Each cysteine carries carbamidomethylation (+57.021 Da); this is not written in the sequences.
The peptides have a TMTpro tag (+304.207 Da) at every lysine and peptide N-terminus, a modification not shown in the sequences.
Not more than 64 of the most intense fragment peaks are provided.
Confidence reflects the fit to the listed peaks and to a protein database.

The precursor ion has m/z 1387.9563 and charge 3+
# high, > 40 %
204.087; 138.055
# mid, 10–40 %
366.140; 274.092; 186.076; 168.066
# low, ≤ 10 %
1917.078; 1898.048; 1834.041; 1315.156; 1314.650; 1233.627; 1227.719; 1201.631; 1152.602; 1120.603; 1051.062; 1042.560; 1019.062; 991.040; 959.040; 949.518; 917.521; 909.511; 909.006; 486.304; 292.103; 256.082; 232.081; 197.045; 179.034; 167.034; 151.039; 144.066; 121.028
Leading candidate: unassigned
Precursor neutral mass: 4160.847 Da

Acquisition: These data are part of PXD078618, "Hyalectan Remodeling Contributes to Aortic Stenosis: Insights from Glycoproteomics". Sample origin: Homo sapiens. The sample: material: aortic valve leaflet; extract: guanidine HCl extract, glycopeptide enriched (HILIC-Z); multiplexed groups: control valve, noncalcified and calcified regions of diseased valve, pooled reference. The digest was prepared with trypsin. MS instrument: Orbitrap Ascend | fragmentation: HCD.